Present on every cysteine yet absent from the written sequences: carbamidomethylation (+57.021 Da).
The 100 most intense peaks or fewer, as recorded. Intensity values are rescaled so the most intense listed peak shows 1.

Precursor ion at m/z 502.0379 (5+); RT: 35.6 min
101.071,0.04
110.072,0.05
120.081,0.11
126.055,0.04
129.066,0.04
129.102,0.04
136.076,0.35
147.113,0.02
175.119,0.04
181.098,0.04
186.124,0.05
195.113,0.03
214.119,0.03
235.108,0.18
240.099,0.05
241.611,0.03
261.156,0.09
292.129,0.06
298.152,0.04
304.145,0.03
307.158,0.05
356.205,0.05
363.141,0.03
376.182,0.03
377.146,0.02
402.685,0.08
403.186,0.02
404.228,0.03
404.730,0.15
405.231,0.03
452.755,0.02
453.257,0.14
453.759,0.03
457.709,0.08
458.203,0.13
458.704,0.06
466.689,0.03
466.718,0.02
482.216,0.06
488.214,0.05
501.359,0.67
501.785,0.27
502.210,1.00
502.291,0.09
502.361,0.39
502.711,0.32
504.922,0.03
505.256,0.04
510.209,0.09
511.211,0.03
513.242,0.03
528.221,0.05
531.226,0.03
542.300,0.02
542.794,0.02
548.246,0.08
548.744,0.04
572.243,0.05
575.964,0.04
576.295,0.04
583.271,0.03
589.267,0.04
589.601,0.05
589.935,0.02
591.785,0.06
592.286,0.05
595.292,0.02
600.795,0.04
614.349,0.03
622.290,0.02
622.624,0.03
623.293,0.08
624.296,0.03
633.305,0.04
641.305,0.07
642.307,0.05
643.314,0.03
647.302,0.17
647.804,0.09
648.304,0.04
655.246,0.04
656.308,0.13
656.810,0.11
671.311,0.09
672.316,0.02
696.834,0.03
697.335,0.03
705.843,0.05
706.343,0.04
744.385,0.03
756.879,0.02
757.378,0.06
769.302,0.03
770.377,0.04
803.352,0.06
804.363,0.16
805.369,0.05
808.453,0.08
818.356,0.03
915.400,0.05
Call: EGHGFLVDRDGQVYQGSFHDNK at M+1
Confidence in the match: 90%
Modified residues: none | Elemental formula: C109H157N33O36 | Bonds covered: 11 of 21 | Source protein: MORN repeat-containing protein 1 (MORN1, Q5T089) | Location: 119-140
Ions assigned: 147.113 [y1]; 261.156 [y2]; 376.182 [y3]; 513.242 [y4]; 804.363 [y7]; 402.685 [y7 2+]; 466.718 [y8 2+]; 548.246 [y9 2+]; 589.267 [y15 3+]; 622.290 [y16 3+]; 528.221 [b5]; 641.305 [b6]; 656.308 [b12 2+]; 705.843 [b13 2+]; 129.102 [y1-H2O]; 915.400 [y8-NH3]; 457.709 [y8-H2O 2+]; 458.203 [y8-NH3 2+]; 363.141 [b4-H2O]; 510.209 [b5-H2O]; 623.293 [b6-H2O]; 583.271 [b11-H2O 2+]; 647.302 [b12-H2O 2+]; 696.834 [b13-H2O 2+]; 235.108 [internal SF]; 292.129 [internal YQ]; 101.071 [Imm-Q]; 110.072 [Imm-H]; 120.081 [Imm-F]; 136.076 [Imm-Y]; 403.186 [y7 2+ iso1]; 458.704 [y8-NH3 2+ iso1]; 511.211 [b5-H2O iso1]; 548.744 [y9 2+ iso1]; 589.601 [y15 3+ iso1]; 589.935 [y15 3+ iso2]; 622.624 [y16 3+ iso1]; 624.296 [b6-H2O iso1]; 642.307 [b6 iso1]; 643.314 [b6 iso2]; 647.804 [b12-H2O 2+ iso1]; 648.304 [b12-H2O 2+ iso2]; 656.810 [b12 2+ iso1]; 697.335 [b13-H2O 2+ iso1]; 706.343 [b13 2+ iso1]; 805.369 [y7 iso1]

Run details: The biological source of the sample is Homo sapiens. Conditions of this sample: strain: U2OS; material: cells; method: Q Exactive HF; fraction: F3. enzyme=trypsin. Precursors were fragmented using HCD.